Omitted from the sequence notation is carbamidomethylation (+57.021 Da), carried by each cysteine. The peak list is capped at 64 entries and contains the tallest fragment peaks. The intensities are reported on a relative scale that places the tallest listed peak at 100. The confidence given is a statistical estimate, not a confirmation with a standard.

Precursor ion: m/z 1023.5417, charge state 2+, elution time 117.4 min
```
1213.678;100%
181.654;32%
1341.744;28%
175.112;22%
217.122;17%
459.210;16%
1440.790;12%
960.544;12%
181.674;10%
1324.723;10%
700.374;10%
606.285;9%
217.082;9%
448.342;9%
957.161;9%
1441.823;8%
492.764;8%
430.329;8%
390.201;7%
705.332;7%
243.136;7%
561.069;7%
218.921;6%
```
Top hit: SELEFVQPGVLLETLESR - fairly confident, 90%
PTMs: none
Molecular formula: C91H148N22O31
Calculated mass: 2045.0681 Da
Precursor mass error: +0.4 ppm
Source protein: Conserved protein (Rv2410c, P71733)
Species: Mycobacterium tuberculosis
Measured neutral mass: 2045.069 Da
Order not fixed by the main ion series: S1-E2, L3-E4, P8-V10, L11-R18
What each peak is:
```
1213.678;100% [y11]
181.654;32% [n/a]
1341.744;28% [y12]
175.112;22% [n/a]
217.122;17% [n/a]
459.210;16% [b4]
1440.790;12% [y13]
960.544;12% [y8]
181.674;10% [n/a]
1324.723;10% [y12-NH3]
700.374;10% [n/a]
606.285;9% [b5]
217.082;9% [b2]
448.342;9% [n/a]
957.161;9% [n/a]
1441.823;8% [n/a]
492.764;8% [n/a]
430.329;8% [n/a]
390.201;7% [LEF internal]
705.332;7% [b6]
243.136;7% [EL internal]
561.069;7% [n/a]
218.921;6% [n/a]
```

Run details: Species sampled: Mycobacterium tuberculosis H37Rv. Proteolysis was carried out with trypsin. Acquisition instrument: Orbitrap Eclipse.